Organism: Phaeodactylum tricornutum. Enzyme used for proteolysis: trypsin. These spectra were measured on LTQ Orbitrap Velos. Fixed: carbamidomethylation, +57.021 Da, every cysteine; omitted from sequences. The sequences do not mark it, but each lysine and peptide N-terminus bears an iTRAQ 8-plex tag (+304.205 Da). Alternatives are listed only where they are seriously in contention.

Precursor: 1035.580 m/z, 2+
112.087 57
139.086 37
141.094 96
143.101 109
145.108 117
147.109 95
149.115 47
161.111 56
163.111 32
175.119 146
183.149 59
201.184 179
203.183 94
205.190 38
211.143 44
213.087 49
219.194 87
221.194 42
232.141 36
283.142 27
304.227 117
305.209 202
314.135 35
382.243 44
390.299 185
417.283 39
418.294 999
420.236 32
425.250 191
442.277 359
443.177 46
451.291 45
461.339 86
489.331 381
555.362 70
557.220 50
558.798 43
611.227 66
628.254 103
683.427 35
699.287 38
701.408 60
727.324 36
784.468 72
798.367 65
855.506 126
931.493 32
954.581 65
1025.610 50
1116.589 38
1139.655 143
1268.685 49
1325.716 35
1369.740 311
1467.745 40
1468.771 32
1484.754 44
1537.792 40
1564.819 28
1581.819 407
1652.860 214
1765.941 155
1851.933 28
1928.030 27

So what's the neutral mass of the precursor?
Neutral mass = 2 × (m/z − 1.00728) = 2069.145 Da.

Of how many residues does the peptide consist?
17 residues in total.

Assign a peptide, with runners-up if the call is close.
LAPDTENAVATQIPLGR
Reliability: 0.99

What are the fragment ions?
175.119: y1
232.141: y2
442.277: y4
555.362: y5
683.427: y6
784.468: y7
855.506: y8
954.581: y9
1025.610: y10
1139.655: y11
1268.685: y12
1369.740: y13
1484.754: y14
1581.819: y15
1652.860: y16
418.294: b1
489.331: b2
701.408: b4
931.493: b6
1116.589: b8
425.250: y4-NH3
1467.745: y14-NH3
1564.819: y15-NH3
390.299: a1
461.339: a2
183.149: IP-CO internal
211.143: IP internal
213.087: PD internal
314.135: PDT internal
443.177: PDTE internal
557.220: PDTEN internal
628.254: PDTENA internal
112.087: imm(R-NH3)

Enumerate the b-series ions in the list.
b1, b2, b4, b6 and b8.

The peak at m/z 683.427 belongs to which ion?
The annotation at m/z 683.427 is y6, which stands for the last 6 residues (QIPLGR), charge 1+.

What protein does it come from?
2,4-dienoyl-CoA reductase [(3E)-enoyl-CoA-producing] (PTTT1_LOCUS52646, A0A8J9X8L1), residues 216 to 232.